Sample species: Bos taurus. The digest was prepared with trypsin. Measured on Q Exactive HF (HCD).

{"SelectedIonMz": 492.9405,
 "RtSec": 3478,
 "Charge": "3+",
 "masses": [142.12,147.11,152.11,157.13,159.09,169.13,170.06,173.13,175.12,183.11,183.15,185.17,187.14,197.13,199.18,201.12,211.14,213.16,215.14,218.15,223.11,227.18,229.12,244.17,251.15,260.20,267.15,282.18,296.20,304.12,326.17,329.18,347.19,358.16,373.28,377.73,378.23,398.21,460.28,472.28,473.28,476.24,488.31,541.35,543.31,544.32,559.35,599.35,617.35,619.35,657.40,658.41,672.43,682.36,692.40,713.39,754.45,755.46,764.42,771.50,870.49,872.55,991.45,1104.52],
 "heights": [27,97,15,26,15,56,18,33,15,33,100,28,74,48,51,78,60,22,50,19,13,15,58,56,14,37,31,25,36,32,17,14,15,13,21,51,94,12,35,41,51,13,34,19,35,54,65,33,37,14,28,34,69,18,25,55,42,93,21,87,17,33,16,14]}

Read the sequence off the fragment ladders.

The uncharged mass of the precursor at m/z 492.9405 (3+) is 1475.800 Da.

y ions, from the C-terminus, starting at water plus a proton (19.018):
y1 147.11: +128.09 = K
y2 260.20: +113.09 = L/I
y3 373.28: +113.08 = L/I
y4 488.31: +115.03 = D
y5 617.35: +129.04 = E
y6 764.42: +147.07 = F
From the last y ion up to MH+: 712.39 = a stretch of undetermined residues

The b ions, taken from the N-terminus, build up from a proton (1.007):
b2 227.18: +226.17 = possibly L/I + L/I
b 599.35: +372.17 = possibly W + W
b 713.39: +114.04 = N
b 1104.52: +391.13 = a stretch of undetermined residues
Delta (MH+ - H2O - last b): 354.28 = a stretch of undetermined residues

From these steps alone: [226.17 Da][372.17 Da]NFEDLLK. Read L as L or I.

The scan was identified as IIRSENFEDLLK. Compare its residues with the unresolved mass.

- II: calculated 226.168, observed 226.17
- RSE: calculated 372.176, observed 372.17
Calculated mass 1475.798 Da; observed 1475.800 Da.

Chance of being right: 99%
Peak annotations: 147.11 [y1], 187.14 [y3²⁺], 199.18 [a2], 227.18 [b2], 260.20 [y2], 358.16 [internal-EDL], 373.28 [y3], 488.31 [y4], 599.35 [b5], 617.35 [y5], 682.36 [y11²⁺], 713.39 [b6], 764.42 [y6], 1104.52 [b9]